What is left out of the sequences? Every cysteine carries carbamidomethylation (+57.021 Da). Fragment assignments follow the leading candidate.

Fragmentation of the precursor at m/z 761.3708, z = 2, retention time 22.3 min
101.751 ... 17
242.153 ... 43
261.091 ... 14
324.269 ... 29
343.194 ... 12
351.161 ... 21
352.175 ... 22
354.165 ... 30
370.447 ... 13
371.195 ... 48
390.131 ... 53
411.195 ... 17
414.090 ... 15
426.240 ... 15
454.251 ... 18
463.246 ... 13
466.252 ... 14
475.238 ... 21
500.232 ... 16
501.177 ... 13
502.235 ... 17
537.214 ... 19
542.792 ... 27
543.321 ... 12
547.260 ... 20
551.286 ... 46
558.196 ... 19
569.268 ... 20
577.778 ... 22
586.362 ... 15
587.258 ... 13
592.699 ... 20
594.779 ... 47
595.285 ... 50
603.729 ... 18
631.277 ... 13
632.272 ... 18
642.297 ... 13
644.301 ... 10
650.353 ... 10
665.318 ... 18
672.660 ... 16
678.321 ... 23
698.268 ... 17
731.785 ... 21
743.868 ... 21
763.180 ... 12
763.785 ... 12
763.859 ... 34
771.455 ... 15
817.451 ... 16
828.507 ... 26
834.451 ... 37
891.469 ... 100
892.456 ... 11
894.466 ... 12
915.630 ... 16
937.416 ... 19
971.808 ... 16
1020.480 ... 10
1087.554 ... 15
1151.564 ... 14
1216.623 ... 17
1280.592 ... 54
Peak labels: 551.286 [y5], 650.353 [y6], 834.451 [y8], 891.469 [y9], 1151.564 [y11], 1280.592 [y12], 242.153 [b2], 371.195 [b3], 502.235 [b4], 631.277 [b5], 586.362 [y6-CH4SO], 1087.554 [y11-CH4SO], 632.272 [y12-NH3 2+], 354.165 [b3-NH3], 343.194 [a3]
Likeliest peptide: LQEMEGPSVSIM[Oxidation]GK
Probability correct: 99%
Other contenders: none found
Modified residues: oxidation on M12
Bonds covered: 7 of 13
Precursor neutral mass: 1520.727 Da
Order not shown by the fragments: L1-Q2, P7-S8, S10-K14

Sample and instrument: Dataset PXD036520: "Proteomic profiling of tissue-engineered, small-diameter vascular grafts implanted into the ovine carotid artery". The sample analysed here came from Ovis aries. Digest: trypsin. Instrument for these spectra: timsTOF Pro.